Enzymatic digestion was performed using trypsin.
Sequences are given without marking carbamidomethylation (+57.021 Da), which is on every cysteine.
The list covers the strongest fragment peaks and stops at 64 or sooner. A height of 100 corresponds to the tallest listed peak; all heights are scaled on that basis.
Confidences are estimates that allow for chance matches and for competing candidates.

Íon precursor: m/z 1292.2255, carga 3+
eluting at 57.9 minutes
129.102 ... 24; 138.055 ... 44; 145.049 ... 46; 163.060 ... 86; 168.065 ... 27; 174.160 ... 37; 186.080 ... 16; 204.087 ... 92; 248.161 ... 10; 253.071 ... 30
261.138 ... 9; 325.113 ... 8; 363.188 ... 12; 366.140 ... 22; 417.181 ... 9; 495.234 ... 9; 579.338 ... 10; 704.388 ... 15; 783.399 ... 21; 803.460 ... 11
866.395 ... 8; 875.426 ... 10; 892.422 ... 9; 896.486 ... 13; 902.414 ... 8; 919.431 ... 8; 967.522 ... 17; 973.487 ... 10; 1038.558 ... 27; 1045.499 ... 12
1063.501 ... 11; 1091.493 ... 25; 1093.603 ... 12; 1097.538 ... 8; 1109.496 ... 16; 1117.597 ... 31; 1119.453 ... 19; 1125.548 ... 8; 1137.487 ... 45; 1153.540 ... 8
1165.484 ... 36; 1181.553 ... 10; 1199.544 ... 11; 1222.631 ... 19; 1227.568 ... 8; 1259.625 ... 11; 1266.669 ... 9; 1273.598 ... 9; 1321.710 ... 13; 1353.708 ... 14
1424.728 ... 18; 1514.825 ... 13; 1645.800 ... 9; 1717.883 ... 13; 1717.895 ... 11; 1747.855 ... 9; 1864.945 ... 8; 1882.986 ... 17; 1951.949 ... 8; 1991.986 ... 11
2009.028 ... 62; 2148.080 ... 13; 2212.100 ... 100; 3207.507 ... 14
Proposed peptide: FISM(ox)PSN(HexNAc2Hex9)VSNIVDLLDTK picked at isotope +1
Estimated confidence: highly likely
Chemical formula: C158H261N23O85S
Monoisotopic mass: 3872.6529 Da
Share of listed intensity explained: 37%
Backbone bonds with an ion: 6 of 17
Observed mass: 3873.655 Da (M+1 peak)
Order taken from the database: F1-M4, P5-V8, S9-I11, D13-L15, T17-K18
Identified fragments:
y1-H2O	129.102
HexNAc fragment	138.055
HexNAc-2H2O	168.065
HexNAc	204.087
y2	248.161
y3	363.188
HexHexNAc	366.140
b4	495.234
y6	704.388
y7	803.460
b8	892.422
y10	1117.597
y14	1514.825
Y0	2009.028
Y1	2212.100